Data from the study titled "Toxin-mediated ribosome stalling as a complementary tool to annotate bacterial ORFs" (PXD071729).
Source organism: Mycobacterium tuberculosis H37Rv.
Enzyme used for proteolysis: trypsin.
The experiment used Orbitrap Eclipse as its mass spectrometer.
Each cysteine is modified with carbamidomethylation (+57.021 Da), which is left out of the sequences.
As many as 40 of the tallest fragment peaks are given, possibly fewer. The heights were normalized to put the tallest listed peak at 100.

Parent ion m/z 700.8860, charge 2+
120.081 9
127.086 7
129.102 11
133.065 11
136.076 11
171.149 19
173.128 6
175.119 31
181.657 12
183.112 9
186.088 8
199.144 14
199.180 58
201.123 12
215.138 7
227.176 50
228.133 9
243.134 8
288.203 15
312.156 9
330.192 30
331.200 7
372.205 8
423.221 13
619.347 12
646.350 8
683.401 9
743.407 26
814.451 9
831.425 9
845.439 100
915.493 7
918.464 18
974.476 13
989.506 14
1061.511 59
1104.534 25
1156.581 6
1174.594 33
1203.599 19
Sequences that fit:
1. LLISEPETTELR	99%
Precursor mass error: +1.1 ppm
Intensity explained: 58%
Bonds covered: 7 of 11
Protein: Ribonuclease VapC47 (vapC47, P9WF49)
Position in protein: 12-23
Observed mass: 1399.757 Da
Stretches of unproven order: P6-E7, T8-E10
Ions assigned: y1+ = 175.12; y2+ = 288.20; y5+ = 619.35; y7+ = 845.44; y7++ = 423.22; y8+ = 974.48; y9+ = 1061.51; y10+ = 1174.59; b2+ = 227.18; y10-H2O+ = 1156.58; a2+ = 199.18; int(IS-CO) = 173.13; int(IS-H2O) = 183.11; int(IS) = 201.12; int(EL-CO) = 215.14; int(EL) = 243.13